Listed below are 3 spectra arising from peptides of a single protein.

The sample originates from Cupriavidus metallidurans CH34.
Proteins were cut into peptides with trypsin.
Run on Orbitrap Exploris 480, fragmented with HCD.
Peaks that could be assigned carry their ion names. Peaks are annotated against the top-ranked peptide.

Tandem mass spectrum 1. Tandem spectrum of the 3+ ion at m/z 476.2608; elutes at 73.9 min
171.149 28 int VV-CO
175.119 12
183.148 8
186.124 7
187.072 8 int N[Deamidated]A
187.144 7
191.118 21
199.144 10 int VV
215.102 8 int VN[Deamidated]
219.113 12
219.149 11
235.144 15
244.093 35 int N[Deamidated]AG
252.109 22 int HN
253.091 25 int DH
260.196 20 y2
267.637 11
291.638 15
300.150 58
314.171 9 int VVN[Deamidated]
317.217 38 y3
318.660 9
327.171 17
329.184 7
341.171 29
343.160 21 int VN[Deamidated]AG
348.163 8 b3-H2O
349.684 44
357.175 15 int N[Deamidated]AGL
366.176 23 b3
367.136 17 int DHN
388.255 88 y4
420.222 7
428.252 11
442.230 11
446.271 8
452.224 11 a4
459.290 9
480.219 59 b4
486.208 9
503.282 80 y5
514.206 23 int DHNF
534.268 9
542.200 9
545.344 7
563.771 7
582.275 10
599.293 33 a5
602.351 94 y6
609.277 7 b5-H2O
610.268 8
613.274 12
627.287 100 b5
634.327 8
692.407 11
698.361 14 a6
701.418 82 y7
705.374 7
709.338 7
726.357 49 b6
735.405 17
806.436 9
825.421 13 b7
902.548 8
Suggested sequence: IDHNFVVVN[Deamidated]AGLK 99%

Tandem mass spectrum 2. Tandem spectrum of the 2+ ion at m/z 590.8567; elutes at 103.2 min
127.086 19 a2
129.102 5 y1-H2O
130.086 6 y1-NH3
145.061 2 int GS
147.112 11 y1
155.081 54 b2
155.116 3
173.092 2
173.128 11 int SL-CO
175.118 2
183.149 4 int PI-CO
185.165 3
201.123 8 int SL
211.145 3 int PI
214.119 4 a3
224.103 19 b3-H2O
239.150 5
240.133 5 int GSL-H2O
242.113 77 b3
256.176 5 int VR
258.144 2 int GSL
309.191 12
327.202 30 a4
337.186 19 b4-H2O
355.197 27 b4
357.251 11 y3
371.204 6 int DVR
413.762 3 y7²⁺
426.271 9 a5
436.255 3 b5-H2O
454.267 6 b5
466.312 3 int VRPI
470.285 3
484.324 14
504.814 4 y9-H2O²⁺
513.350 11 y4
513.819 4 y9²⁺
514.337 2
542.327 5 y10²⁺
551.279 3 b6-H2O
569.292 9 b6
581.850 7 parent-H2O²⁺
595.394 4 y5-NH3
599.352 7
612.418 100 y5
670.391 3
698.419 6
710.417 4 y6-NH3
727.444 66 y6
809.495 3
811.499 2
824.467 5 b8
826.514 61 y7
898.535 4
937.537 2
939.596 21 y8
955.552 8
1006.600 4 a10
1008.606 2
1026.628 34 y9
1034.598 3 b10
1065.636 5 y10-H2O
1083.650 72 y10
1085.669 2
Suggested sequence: PGSLVDVRPIK 99%

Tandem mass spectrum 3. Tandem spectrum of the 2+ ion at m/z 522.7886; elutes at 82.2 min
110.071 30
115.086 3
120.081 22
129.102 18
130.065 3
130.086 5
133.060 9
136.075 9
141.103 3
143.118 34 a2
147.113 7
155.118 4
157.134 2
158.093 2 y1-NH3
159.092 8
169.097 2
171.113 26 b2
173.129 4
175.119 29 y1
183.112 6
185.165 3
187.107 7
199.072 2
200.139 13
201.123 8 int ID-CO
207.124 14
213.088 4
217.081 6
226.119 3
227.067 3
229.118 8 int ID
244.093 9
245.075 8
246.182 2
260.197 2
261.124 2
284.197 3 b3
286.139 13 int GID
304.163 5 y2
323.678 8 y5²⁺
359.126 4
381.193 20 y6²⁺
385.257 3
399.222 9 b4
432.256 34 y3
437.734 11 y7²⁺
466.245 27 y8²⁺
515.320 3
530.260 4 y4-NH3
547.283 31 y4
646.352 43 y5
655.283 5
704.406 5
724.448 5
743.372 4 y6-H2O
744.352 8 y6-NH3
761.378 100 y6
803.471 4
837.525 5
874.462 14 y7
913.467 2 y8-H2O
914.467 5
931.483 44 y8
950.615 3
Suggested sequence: LGIDVDKER 99%

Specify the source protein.
30S ribosomal protein S1 (rpsA, Q1LQG8).

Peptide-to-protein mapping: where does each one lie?
IDHNFVVVNAGLK (36-48), PGSLVDVRPIK (137-147), LGIDVDKER (425-433).

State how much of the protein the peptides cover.
6% of the sequence (33 out of 564 residues).